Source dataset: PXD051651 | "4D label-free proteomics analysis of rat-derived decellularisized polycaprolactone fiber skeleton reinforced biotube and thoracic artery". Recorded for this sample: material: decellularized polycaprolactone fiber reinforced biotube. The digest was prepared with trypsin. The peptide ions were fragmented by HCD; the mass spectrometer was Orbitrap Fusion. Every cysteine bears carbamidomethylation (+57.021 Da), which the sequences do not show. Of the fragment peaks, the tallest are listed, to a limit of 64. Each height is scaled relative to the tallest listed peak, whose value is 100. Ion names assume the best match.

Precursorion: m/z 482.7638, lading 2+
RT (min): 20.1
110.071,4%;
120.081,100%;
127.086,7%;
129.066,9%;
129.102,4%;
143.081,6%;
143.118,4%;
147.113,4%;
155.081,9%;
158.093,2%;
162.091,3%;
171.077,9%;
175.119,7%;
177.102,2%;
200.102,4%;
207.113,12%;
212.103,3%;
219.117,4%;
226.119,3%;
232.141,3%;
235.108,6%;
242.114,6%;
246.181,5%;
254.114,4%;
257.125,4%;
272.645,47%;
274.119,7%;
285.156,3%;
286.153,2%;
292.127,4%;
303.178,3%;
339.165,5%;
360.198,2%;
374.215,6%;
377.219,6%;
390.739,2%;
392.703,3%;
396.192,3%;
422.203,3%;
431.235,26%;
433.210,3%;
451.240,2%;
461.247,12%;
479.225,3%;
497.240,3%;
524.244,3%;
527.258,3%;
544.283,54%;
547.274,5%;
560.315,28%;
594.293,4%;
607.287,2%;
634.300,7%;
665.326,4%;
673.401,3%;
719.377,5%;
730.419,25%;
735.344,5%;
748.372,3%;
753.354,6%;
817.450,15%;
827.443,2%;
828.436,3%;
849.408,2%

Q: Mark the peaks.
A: 175.119 [y_1 +R] | 232.141 [y_2 +G] | 360.198 [y_3 +Q] | 461.247 [y_4 +T] | 560.315 [y_5 +V] | 673.401 [y_6 +I] | 730.419 [y_7 +G] | 817.450 [y_8 +S] | 235.108 [b_2 +FS] | 292.127 [b_3 +G] | 158.093 [y_1-NH3] | 274.119 [b_3-H2O] | 207.113 [a_2] | 120.081 [imm. F]

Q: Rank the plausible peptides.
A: FSGIVTQGR
Assignment confidence: secure

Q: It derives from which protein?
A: Carboxypeptidase X (M14 family), member 1 (Cpxm1, D3ZW78), residues 282 to 290.